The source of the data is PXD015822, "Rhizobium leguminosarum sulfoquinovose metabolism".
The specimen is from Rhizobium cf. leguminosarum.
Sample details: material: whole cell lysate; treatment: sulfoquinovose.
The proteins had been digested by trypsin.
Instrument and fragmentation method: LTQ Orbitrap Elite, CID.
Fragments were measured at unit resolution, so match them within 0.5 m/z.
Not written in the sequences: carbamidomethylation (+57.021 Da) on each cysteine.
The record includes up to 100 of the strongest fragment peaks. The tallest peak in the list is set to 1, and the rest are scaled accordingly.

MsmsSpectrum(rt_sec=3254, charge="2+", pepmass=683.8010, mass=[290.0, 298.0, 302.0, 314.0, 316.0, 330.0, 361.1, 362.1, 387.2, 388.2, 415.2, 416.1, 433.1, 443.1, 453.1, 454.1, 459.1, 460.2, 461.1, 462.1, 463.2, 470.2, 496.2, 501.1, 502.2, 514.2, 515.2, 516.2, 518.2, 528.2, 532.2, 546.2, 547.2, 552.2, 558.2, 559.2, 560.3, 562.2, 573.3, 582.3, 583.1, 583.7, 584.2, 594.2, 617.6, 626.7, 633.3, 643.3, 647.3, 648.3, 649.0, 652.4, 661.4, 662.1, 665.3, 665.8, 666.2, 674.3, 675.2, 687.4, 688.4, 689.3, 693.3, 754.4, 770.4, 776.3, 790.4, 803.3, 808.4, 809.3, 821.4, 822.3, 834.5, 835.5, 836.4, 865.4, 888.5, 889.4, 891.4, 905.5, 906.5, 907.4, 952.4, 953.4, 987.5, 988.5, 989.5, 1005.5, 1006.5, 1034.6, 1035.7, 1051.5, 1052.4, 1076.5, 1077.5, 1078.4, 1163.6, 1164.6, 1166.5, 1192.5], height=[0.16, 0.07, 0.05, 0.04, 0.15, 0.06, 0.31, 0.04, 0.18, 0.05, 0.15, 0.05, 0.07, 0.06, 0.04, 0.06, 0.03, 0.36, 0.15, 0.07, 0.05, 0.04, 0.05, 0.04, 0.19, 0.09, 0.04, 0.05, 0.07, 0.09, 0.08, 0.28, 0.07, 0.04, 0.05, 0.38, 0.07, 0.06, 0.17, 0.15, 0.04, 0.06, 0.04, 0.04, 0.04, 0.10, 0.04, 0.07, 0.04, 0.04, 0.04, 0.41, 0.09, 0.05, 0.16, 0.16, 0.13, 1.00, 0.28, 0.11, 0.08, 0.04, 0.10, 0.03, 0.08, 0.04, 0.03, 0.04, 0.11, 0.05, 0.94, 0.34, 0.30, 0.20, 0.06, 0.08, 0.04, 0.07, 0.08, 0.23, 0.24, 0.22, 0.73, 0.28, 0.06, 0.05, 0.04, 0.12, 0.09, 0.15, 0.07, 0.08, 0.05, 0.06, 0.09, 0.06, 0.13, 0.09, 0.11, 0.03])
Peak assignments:
mz,ion
290.0,y2+
502.2,y4+
559.2,y5+
674.3,y6+
821.4,y7+
952.4,y8+
1051.5,y9+
1166.5,y10+
583.7,y10++
316.0,b3+
415.2,b4+
546.2,b5+
693.3,b6+
808.4,b7+
865.4,b8+
1077.5,b10+
1192.5,b11+
803.3,y7-H2O+
298.0,b3-H2O+
528.2,b5-H2O+
790.4,b7-H2O+
518.2,a5+
665.3,a6+
387.2,a4+ or y3-H2O+
416.1,b4+ iso1
547.2,b5+ iso1
560.3,y5+ iso1
675.2,y6+ iso1
809.3,b7+ iso1
822.3,y7+ iso1
953.4,y8+ iso1
1052.4,y9+ iso1
1078.4,b10+ iso1
Putative peptide: LSDVMFN(deam)GPDDR
Reliability: 99%
Mods: deamidation on N7 | Mass error: +0.3 ppm | Explained intensity: 51% | Backbone bonds with an ion: 9 of 11 | From protein: Malonyl CoA-acyl carrier protein transacylase (fabD, A0A7Y2R272) | Neutral mass: 1365.587 Da | Order not fixed by the main ion series: L1-S2, P9-D10